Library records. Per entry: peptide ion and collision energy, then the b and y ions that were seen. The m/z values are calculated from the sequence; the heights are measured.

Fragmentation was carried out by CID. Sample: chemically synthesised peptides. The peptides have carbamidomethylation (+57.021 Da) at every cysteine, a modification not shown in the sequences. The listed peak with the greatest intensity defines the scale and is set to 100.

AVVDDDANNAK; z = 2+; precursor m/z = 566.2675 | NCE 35
171.11, 9.00 = b2
218.15, 3.00 = y2
270.18, 9.00 = b3
332.19, 4.00 = y3
385.21, 5.00 = b4
431.68, 1.00 = y8^2
446.24, 8.00 = y4
481.21, 100.00 = y9^2
500.24, 7.00 = b5
517.27, 7.00 = y5
530.75, 4.00 = y10^2
615.26, 3.00 = b6
632.30, 9.00 = y6
686.30, 4.00 = b7
747.33, 14.00 = y7
800.34, 3.00 = b8
862.35, 43.99 = y8
914.39, 3.00 = b9
961.42, 52.98 = y9
985.42, 3.00 = b10

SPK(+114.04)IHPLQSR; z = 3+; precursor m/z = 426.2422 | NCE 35
175.12, 2.11 = y1
185.09, 5.26 = b2
252.15, 2.11 = y4^2
262.15, 3.16 = y2
300.68, 100.00 = y5^2
339.19, 13.68 = b5^2
369.21, 7.37 = y6^2
387.72, 50.51 = b6^2
390.21, 28.42 = y3
444.26, 4.21 = b7^2
503.29, 10.52 = y4
508.29, 3.16 = b8^2
540.31, 3.16 = b4
546.82, 63.16 = y8^2
551.80, 3.16 = b9^2
595.34, 19.99 = y9^2
600.35, 46.30 = y5
677.37, 22.10 = b5
737.41, 3.16 = y6

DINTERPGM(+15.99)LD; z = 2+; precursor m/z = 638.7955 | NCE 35
229.12, 6.00 = b2
247.13, 8.00 = y2
343.16, 7.00 = b3
394.16, 1.00 = y3
444.21, 13.00 = b4
515.73, 23.00 = b9^2
524.74, 50.00 = y9^2
548.24, 100.00 = y5
572.28, 83.98 = b10^2
573.25, 18.01 = b5
581.28, 3.00 = y10^2
704.34, 60.01 = y6
729.35, 91.99 = b6
833.38, 28.00 = y7
883.43, 2.00 = b8
934.43, 25.00 = y8
1030.46, 26.00 = b9
1048.47, 32.01 = y9

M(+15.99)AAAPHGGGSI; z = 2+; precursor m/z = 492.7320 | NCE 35
219.13, 87.01 = y2
290.12, 52.00 = b3
312.66, 1.00 = y7^2
333.18, 2.00 = y4
348.18, 3.00 = y8^2
355.16, 1.00 = b8^2
361.15, 37.99 = b4
383.67, 8.00 = b9^2
390.20, 6.00 = y5
427.18, 47.00 = b10^2
458.21, 2.00 = b5
527.26, 8.00 = y6
595.27, 8.00 = b6
624.31, 85.99 = y7
652.29, 5.00 = b7
695.35, 100.00 = y8
709.31, 2.00 = b8
766.38, 96.00 = y9
837.42, 9.00 = y10
853.36, 6.00 = b10

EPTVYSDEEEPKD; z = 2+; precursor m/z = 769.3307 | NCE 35
262.14, 2.00 = y2
328.15, 1.00 = b3
359.19, 41.99 = y3
427.22, 3.00 = b4
488.24, 45.00 = y4
556.22, 3.00 = y9^2
590.28, 5.00 = b5
605.76, 5.00 = y10^2
617.28, 11.00 = y5
656.28, 7.00 = y11^2
677.31, 5.00 = b6
702.81, 2.00 = b12^2
704.81, 7.00 = y12^2
746.32, 13.00 = y6
792.34, 2.00 = b7
861.35, 13.00 = y7
921.38, 2.00 = b8
948.38, 68.02 = y8
1050.43, 8.00 = b9
1111.44, 100.00 = y9
1179.47, 9.00 = b10
1210.51, 5.00 = y10
1311.56, 2.00 = y11

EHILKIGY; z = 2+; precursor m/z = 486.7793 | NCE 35
182.08, 20.00 = y1
239.10, 20.00 = y2
267.11, 39.99 = b2
352.19, 13.33 = y3
380.19, 33.33 = b3
396.24, 6.67 = b7^2
422.26, 26.66 = y7^2
480.28, 46.66 = y4
593.37, 86.67 = y5
706.45, 100.00 = y6
791.48, 13.33 = b7

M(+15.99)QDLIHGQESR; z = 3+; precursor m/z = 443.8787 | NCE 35
262.15, 27.78 = y2
276.10, 11.11 = b2
357.17, 55.57 = y6^2
377.68, 13.89 = b6^2
391.13, 11.11 = b3
406.19, 5.55 = b7^2
413.71, 33.33 = y7^2
470.25, 80.57 = y8^2
504.21, 5.55 = b4
519.25, 8.33 = y4
527.77, 100.00 = y9^2
534.74, 13.89 = b9^2
576.27, 33.33 = y5
591.80, 19.45 = y10^2
617.30, 5.55 = b5
713.33, 8.33 = y6

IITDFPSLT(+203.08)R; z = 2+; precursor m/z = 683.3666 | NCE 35
227.18, 15.00 = b2
328.22, 5.00 = b3
443.25, 11.00 = b4
479.25, 6.00 = y2
570.28, 28.00 = y8^2
590.32, 52.98 = b5
592.33, 2.00 = y3
626.82, 2.00 = y9^2
774.40, 1.00 = b7
776.41, 100.00 = y5
887.49, 4.00 = b8
923.48, 20.00 = y6
1038.51, 12.00 = y7
1139.56, 54.00 = y8

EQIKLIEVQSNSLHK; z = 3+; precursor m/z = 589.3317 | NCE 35
199.13, 2.00 = y3^2
242.65, 3.00 = y4^2
258.11, 4.00 = b2
284.17, 8.00 = y2
299.67, 1.00 = y5^2
343.19, 9.00 = y6^2
363.23, 2.00 = b6^2
371.19, 3.00 = b3
397.26, 4.00 = y3
407.21, 11.00 = y7^2
427.75, 3.00 = b7^2
456.75, 36.01 = y8^2
477.29, 5.00 = b8^2
484.29, 22.00 = y4
499.29, 3.00 = b4
521.27, 18.01 = y9^2
541.32, 7.00 = b9^2
577.81, 49.00 = y10^2
598.33, 18.01 = y5
612.37, 3.00 = b5
634.35, 14.00 = y11^2
641.85, 2.00 = b11^2
685.36, 100.00 = y6
698.40, 36.01 = y12^2
725.46, 5.00 = b6
741.91, 2.00 = b13^2
754.94, 49.00 = y13^2
810.44, 38.99 = b14^2
813.42, 45.00 = y7
818.97, 10.00 = y14^2
854.50, 16.00 = b7
912.49, 11.00 = y8
953.57, 6.00 = b8
1041.53, 4.00 = y9
1081.63, 1.00 = b9

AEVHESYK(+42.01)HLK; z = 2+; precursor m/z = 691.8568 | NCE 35
201.09, 2.00 = b2
260.20, 7.00 = y2
283.63, 1.00 = b5^2
300.16, 3.00 = b3
327.15, 2.00 = b6^2
365.72, 5.00 = y5^2
397.26, 11.00 = y3
408.68, 1.00 = b7^2
409.23, 5.00 = y6^2
437.21, 15.00 = b4
542.28, 83.98 = y8^2
562.26, 37.01 = b9^2
566.26, 31.01 = b5
567.36, 16.00 = y4
591.82, 100.00 = y9^2
618.80, 36.01 = b10^2
653.29, 9.00 = b6
656.34, 7.00 = y10^2
730.42, 13.00 = y5
816.35, 4.00 = b7
817.46, 60.01 = y6
946.50, 62.99 = y7
986.46, 20.00 = b8
1083.56, 20.00 = y8
1123.52, 11.00 = b9
1182.63, 2.00 = y9
1236.60, 7.00 = b10

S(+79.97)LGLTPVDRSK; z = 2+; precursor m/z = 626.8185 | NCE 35
234.14, 2.00 = y2
281.09, 8.00 = b2
302.67, 1.00 = y5^2
338.11, 18.99 = b3
351.20, 6.00 = y6^2
390.25, 33.01 = y3
401.72, 10.00 = y7^2
451.20, 2.00 = b4
486.78, 100.00 = y9^2
505.27, 4.00 = y4
510.25, 5.00 = b9^2
543.32, 81.98 = y10^2
552.24, 12.00 = b5
604.34, 18.01 = y5
649.30, 3.00 = b6
701.39, 68.99 = y6
748.36, 3.00 = b7
802.44, 52.00 = y7
863.39, 9.00 = b8
915.53, 7.00 = y8
972.55, 2.00 = y9
1019.49, 3.00 = b9
1106.52, 8.00 = b10

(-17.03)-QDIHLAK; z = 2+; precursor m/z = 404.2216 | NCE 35
147.11, 24.00 = y1
218.15, 42.99 = y2
227.07, 2.00 = b2
234.65, 17.00 = y4^2
291.19, 46.00 = y5^2
331.23, 100.00 = y3
340.15, 5.00 = b3
348.71, 3.00 = y6^2
468.29, 70.02 = y4
477.21, 95.02 = b4
581.38, 3.00 = y5
590.29, 54.98 = b5
661.33, 72.02 = b6

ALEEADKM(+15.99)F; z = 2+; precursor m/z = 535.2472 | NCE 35
166.09, 25.00 = y1
185.13, 27.39 = b2
313.12, 25.00 = y2
314.17, 17.86 = b3
379.19, 2.38 = b7^2
441.22, 21.42 = y3
443.21, 65.48 = b4
452.71, 63.09 = b8^2
499.73, 11.90 = y8^2
514.25, 30.96 = b5
556.24, 39.28 = y4
627.28, 48.80 = y5
629.28, 23.80 = b6
756.32, 51.17 = y6
757.37, 67.87 = b7
885.37, 66.65 = y7
904.41, 100.00 = b8